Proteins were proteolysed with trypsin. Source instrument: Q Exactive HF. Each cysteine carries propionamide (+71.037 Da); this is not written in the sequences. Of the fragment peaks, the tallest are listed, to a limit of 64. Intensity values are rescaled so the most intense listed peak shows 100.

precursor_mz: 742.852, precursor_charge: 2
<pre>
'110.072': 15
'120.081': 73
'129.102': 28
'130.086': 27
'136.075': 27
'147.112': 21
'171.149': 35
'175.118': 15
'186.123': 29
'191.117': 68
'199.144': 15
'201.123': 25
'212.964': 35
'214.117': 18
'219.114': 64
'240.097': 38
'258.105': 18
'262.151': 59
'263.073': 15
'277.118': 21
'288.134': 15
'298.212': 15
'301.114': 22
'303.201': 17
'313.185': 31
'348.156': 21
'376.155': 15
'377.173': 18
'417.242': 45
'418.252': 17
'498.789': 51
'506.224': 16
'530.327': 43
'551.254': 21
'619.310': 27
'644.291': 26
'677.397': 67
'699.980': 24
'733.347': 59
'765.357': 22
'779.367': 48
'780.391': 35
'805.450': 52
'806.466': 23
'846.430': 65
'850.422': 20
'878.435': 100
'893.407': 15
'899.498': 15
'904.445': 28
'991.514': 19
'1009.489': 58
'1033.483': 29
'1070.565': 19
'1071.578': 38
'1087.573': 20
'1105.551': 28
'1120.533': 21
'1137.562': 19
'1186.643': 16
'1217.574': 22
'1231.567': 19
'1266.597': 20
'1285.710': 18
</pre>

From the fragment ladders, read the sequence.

The precursor at m/z 742.852, charge 2+, has a neutral mass of 1483.689 Da.

Starting from water plus a proton (19.018), the y series reads from the C-terminus:
y1 175.118: +156.100 = R
y2 262.151: +87.033 = S
y3 377.173: +115.022 = D
y4 506.224: +129.051 = E
y5 619.310: +113.086 = L/I
y6 733.347: +114.037 = N
y7 846.430: +113.083 = L/I
y8 1009.489: +163.059 = Y
y9 1137.562: +128.073 = Q
y10 1266.597: +129.035 = E
From the last y ion to the whole peptide (MH+): 218.10 = a gap consistent with A + F

Reading the b ions from the N-terminus, with a proton (1.007) as the start:
b2 219.114: +218.107 = a gap consistent with A + F
b3 348.156: +129.042 = E

Putting the steps together: <gap 218.107>EQYLNLEDSR. This is not a full sequence. L = Leu or Ile.

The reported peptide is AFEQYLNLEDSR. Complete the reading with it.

AF weighs 218.106, for the gap of 218.107.
Peptide mass: 1483.694 Da (calculated).

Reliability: 99%
Peak annotations:
| m/z | ion |
|---|---|
| 175.118 | y1 +R |
| 262.151 | y2 +S |
| 377.173 | y3 +D |
| 506.224 | y4 +E |
| 619.310 | y5 +L |
| 733.347 | y6 +N |
| 846.430 | y7 +L |
| 1009.489 | y8 +Y |
| 1137.562 | y9 +Q |
| 1266.597 | y10 +E |
| 219.114 | b2 +AF |
| 348.156 | b3 +E |
| 1120.533 | y9-NH3 |
| 191.117 | a2 |
| 120.081 | immonium F |
| 136.075 | immonium Y |